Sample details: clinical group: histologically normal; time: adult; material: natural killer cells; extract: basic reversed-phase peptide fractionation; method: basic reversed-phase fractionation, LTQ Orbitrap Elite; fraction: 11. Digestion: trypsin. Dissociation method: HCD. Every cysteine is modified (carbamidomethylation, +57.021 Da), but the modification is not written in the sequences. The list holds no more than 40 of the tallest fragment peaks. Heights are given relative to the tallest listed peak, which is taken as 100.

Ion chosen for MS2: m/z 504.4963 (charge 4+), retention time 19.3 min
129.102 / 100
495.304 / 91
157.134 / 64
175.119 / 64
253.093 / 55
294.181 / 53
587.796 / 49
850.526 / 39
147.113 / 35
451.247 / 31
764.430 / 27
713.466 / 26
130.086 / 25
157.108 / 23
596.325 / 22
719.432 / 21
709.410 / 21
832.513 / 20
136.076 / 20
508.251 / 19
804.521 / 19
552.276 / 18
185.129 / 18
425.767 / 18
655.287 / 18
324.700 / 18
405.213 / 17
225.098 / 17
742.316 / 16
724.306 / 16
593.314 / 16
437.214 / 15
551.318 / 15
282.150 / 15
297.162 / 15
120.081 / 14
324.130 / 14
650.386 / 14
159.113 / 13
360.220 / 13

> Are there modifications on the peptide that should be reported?
Yes, record oxidation on M6.

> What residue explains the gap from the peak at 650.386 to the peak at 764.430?
Observed difference: 114.044. Matching residue: asparagine (N). Residue mass: 114.043.

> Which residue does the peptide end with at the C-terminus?
That is lysine (K).

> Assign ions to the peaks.
mz,ion
147.113,y(1)
294.181,y(2)
551.318,y(4)
650.386,y(5)
764.430,y(6)
451.247,y(7) 2+
552.276,y(9) 2+
587.796,y(10) 2+
185.129,b(2)
437.214,b(4)
508.251,b(5)
655.287,b(6)
742.316,b(7)
129.102,y(1)-H2O
130.086,y(1)-NH3
405.213,y(3)-H2O
724.306,b(7)-H2O
157.134,a(2)
225.098,internal DH-CO
253.093,internal DH
324.130,internal DHA
120.081,imm(F)

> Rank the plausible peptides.
  ALDHAM[Oxidation]SVASDHNVKEFK (0.99)

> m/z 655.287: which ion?
The peak at m/z 655.287 is assigned to b(6), which represents the first 6 residues (ALDHAM), charge 1+.

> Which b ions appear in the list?
b2, b4, b5, b6 and b7.

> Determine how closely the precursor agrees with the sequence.
Calculation gives m/z 504.4967, hence an error of -0.9 ppm.